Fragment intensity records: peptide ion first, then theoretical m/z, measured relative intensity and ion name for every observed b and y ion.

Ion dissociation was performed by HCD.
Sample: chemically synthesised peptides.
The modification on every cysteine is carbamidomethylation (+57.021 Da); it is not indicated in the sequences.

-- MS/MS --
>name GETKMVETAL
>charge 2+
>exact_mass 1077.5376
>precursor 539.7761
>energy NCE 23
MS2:
947.4503(1.00) (b9)
132.1019(0.77) (y1)
876.4131(0.66) (b8)
203.1390(0.65) (y2)
646.3229(0.33) (b6)
438.7102(0.32) (b8^2)
775.3655(0.30) (b7)
187.0713(0.23) (b2)
892.4808(0.20) (y8)
474.2288(0.19) (b9^2)
304.1867(0.14) (y3)
433.2293(0.11) (y4)
547.2545(0.10) (b5)

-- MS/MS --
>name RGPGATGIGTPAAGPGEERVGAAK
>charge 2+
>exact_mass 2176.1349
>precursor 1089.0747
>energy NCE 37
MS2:
730.4206(1.00) (y7)
868.4636(0.76) (b10)
1447.7288(0.68) (b17)
1309.6859(0.67) (y14)
1164.6119(0.62) (b14)
1107.5906(0.60) (b13)
601.3780(0.54) (y6)
1016.0220(0.45) (b23^2)
866.9399(0.37) (b19^2)
1467.7550(0.37) (y16)
1070.5588(0.32) (y11)
1036.5535(0.26) (b12)
1576.7714(0.25) (b18)
214.1299(0.24) (b2)
916.4741(0.23) (b20^2)
916.4847(0.23) (y9)
346.2085(0.23) (y4)
445.2769(0.22) (y5)
1013.5374(0.19) (y10)

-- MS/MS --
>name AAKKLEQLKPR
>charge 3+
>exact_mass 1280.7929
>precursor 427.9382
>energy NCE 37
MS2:
272.1717(1.00) (y2)
883.5359(0.68) (y7)
770.4519(0.65) (y6)
175.1190(0.59) (y1)
513.3508(0.58) (y4)
506.3191(0.54) (y8^2)
641.3981(0.50) (b6)
641.4093(0.50) (y5)
400.2667(0.43) (y3)
442.2716(0.23) (y7^2)
570.3666(0.21) (y9^2)
1011.6309(0.17) (y8)
200.1394(0.14) (b4^2)
385.7296(0.12) (y6^2)
143.0815(0.10) (b2)
512.3555(0.06) (b5)
605.8851(0.06) (y10^2)
271.1765(0.05) (b3)

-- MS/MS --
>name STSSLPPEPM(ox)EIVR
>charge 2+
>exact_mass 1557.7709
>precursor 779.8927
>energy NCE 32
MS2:
542.2788(1.00) (y9^2)
1083.5503(0.91) (y9)
986.4976(0.17) (y8)
760.4022(0.13) (y6)
189.0870(0.10) (b2)
493.7524(0.09) (y8^2)
363.1510(0.05) (b4)
175.1190(0.03) (y1)
476.2351(0.03) (b5)
889.4448(0.02) (y7)
1196.6344(0.02) (y10)
387.2714(0.02) (y3)
276.1190(0.02) (b3)
1283.6664(0.01) (y11)
516.3140(0.01) (y4)
274.1874(0.01) (y2)
1370.6985(0.01) (y12)

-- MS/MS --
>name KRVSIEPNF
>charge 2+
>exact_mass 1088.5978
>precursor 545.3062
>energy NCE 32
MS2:
713.4304(1.00) (b6)
377.1819(0.37) (y3)
405.7452(0.18) (b7^2)
584.3879(0.14) (b5)
924.5261(0.14) (b8)
462.7667(0.14) (b8^2)
280.1292(0.09) (y2)
166.0863(0.09) (y1)
357.2189(0.07) (b6^2)
810.4832(0.02) (b7)
471.3038(0.02) (b4)
285.2033(0.02) (b2)
292.6976(0.01) (b5^2)
384.2718(0.01) (b3)
506.2245(0.01) (y4)
961.5101(0.01) (y8)

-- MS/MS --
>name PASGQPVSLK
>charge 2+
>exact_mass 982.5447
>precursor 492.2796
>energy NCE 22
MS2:
815.4622(1.00) (y8)
169.0972(0.69) (b2)
886.4993(0.38) (y9)
543.3501(0.25) (y5)
147.1128(0.23) (y1)
728.4301(0.16) (y7)
724.3624(0.16) (b8)
637.3304(0.16) (b7)
256.1292(0.16) (b3)
441.2092(0.13) (b5)
313.1506(0.11) (b4)